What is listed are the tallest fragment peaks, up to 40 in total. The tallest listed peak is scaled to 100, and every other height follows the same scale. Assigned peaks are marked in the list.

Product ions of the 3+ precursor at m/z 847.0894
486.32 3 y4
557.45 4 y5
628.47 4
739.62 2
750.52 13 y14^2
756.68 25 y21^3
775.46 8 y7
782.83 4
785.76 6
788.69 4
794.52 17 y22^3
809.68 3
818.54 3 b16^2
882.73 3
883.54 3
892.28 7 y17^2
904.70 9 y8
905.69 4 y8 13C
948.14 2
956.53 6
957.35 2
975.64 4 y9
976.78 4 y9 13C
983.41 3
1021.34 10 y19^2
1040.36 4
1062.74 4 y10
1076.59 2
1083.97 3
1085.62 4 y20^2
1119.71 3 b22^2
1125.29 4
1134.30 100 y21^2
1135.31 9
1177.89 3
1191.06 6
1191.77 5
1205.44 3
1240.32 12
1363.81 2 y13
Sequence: ASNPEEEVIAK(+8.01)ADDSAEFAALAFK(+8.01)
Conf.: confident, 99%
Theoretical neutral mass: 2538.2461 Da
Explained intensity: 70%
Bonds covered: 14 of 23
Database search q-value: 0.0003
From protein: Elongation factor G (fusA, A6QEJ9)
Species: Staphylococcus aureus
Measured neutral mass: 2538.246 Da

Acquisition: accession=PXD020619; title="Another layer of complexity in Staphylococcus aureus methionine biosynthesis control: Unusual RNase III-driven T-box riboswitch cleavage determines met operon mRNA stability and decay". The sample is from Staphylococcus aureus subsp. aureus str. Newman. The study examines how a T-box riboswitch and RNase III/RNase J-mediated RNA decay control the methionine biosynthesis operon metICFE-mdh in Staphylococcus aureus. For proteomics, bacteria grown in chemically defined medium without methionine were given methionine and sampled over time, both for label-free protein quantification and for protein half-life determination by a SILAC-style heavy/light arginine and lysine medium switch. Recorded for this sample: strain: Newman; material: cells; medium: chemically defined medium without methionine; treatment: methionine addition after methionine deprivation; dose: 10 mM methionine. Cleavage enzyme: trypsin. Fragment masses are of low resolution, good to about 0.5 m/z.